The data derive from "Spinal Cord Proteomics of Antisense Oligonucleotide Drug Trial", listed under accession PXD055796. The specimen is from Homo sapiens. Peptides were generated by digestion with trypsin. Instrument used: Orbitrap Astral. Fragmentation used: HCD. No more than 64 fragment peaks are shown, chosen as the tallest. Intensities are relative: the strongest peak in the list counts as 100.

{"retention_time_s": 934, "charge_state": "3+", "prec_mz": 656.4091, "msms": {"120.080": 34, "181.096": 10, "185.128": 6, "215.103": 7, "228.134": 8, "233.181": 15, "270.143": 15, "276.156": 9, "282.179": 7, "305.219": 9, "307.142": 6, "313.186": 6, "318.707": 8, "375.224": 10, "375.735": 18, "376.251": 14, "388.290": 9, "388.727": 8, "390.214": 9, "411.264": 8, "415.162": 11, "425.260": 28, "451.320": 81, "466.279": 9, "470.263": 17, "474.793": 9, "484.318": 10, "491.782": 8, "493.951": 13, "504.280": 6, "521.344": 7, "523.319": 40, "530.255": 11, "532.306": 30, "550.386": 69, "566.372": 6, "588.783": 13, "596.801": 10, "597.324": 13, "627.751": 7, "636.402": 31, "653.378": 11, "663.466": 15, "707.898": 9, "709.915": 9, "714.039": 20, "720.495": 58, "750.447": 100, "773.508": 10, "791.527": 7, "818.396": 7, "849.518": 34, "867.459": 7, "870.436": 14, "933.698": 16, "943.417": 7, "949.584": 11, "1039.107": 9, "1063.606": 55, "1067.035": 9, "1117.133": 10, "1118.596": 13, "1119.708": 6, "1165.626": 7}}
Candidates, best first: {"[TMTpro]-AFLNVVDIAGLVK[TMTpro]": 0.99}
Modifications: a TMTpro tag on the N-terminus and a TMTpro tag on K13; Error: -2.9 ppm; Explained intensity: 52%; Bonds covered: 11 of 12; Measured neutral mass: 1966.205 Da; Cleavage: one end was not made by the enzyme
Peak annotations: y1 (451.320); y2 (550.386); y3 (663.466); y4 (720.495); y5 (791.527); b1 (376.251); b2 (523.319); b3 (636.402); b4 (750.447); b5 (849.518); b7 (1063.606); internal IA (185.128); internal VD (215.103); internal LN (228.134); internal NVV (313.186); imm F (120.080)